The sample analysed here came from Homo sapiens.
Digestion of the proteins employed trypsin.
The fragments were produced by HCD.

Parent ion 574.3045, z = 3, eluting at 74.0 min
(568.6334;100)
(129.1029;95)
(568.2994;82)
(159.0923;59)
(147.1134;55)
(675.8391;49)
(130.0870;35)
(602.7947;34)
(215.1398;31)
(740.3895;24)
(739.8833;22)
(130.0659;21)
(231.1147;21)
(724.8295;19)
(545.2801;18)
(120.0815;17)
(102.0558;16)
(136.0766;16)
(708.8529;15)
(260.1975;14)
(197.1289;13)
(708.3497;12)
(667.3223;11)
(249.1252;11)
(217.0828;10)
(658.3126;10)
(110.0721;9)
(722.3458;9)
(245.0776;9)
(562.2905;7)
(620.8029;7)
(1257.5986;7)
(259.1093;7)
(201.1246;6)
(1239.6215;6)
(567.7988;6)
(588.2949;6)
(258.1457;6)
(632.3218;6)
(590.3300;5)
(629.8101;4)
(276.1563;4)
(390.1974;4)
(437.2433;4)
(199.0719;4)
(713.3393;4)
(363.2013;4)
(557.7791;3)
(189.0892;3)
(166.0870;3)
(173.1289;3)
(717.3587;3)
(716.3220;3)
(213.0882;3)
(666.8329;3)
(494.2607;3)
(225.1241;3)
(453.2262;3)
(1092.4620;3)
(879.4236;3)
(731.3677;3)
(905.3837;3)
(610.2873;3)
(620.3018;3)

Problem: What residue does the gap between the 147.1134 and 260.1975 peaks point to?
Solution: The interval measures 113.0841 and matches leucine or isoleucine (L/I), residue mass 113.0841.

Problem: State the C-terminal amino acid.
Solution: Lysine, written K.

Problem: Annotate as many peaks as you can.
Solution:
102.0558,a1
129.1029,y1-H2O
130.0870,y1-NH3
147.1134,y1
159.0923,imm W
189.0892,SE-CO internal
199.0719,SE-H2O internal
215.1398,a2
217.0828,SE internal
225.1241,b2-H2O
260.1975,y2
363.2013,b6-H2O++
557.7791,b10-NH3++
567.7988,y10++
568.2994,prec-H2O+++
568.6334,prec-H2O+++ iso1
590.3300,y5
632.3218,y11++
666.8329,y12-H2O++
667.3223,y12-NH3++
675.8391,y12++
722.3458,b13-H2O++
731.3677,y13-NH3++
739.8833,y13++
740.3895,y13++ iso1
879.4236,y8
1257.5986,b12-H2O

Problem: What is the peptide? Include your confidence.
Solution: ELKSERVSSDGSWLK [confident, 99%]